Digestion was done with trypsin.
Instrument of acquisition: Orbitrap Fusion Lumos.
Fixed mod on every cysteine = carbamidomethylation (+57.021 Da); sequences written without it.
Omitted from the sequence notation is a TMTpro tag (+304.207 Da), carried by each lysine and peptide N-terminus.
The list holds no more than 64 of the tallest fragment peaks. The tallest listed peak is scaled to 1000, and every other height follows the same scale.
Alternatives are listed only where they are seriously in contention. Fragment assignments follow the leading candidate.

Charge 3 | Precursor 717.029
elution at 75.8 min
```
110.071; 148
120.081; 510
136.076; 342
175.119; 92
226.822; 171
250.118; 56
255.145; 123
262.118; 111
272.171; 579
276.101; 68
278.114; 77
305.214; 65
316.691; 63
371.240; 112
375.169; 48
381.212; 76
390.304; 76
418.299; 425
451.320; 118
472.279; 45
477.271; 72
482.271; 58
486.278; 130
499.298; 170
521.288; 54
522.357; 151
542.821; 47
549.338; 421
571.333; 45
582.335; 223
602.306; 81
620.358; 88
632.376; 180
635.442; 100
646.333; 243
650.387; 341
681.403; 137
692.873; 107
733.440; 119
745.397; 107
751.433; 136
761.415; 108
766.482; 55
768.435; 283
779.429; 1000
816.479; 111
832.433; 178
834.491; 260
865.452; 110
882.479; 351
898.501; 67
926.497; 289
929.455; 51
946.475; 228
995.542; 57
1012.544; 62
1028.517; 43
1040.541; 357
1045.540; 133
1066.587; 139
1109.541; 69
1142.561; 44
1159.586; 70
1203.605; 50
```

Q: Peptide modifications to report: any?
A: Yes, the peptide carries oxidation on M11.

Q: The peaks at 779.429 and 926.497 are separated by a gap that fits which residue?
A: A difference of 147.068 is observed; it matches phenylalanine (F), residue mass 147.068.

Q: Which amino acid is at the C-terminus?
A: R (arginine).

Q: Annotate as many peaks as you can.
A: y1 +R 175.119 | y2 +P 272.171 | y3 +V 371.240 | y4 +Q 499.298 | y5 +M(+15.99) 646.333 | y6 +V 745.397 | y7 +S 832.433 | y8 +N 946.475 | y9 +Y 1109.541 | b1 +L 418.299 | b2 +M 549.338 | b3 +T 650.387 | b4 +E 779.429 | b5 +F 926.497 | b6 +N 1040.541 | b7 +Y 1203.605 | y2-NH3 255.145 | y4-NH3 482.271 | y5-CH4SO 582.335 | y6-CH4SO 681.403 | y7-CH4SO 768.435 | y8-CH4SO 882.479 | y8-NH3 929.455 | y9-CH4SO 1045.540 | y10-CH4SO 1159.586 | b3-H2O 632.376 | b4-H2O 761.415 | a1 390.304 | a4 751.433 | a5 898.501 | a6 1012.544 | internal-NY-CO 250.118 | internal-FN 262.118 | internal-M(+15.99)Q 276.101 | internal-NY 278.114 | internal-VM(+15.99)Q 375.169 | imm(F) 120.081 | imm(Y) 136.076 | cleaved tag 305.214

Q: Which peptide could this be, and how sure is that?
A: {"LMTEFNYNSVM(+15.99)QVPR": "99%"}
Apparently also in the isolation window: SEVLTHIGNEMLAK, 3+, precursor 717.41. Ions: y1 451.320 | b2 521.288 | y2 522.357 | b3 620.358 | y3 635.442 | b4 733.440 | y4 766.482 | b5 834.491 | y7 1066.587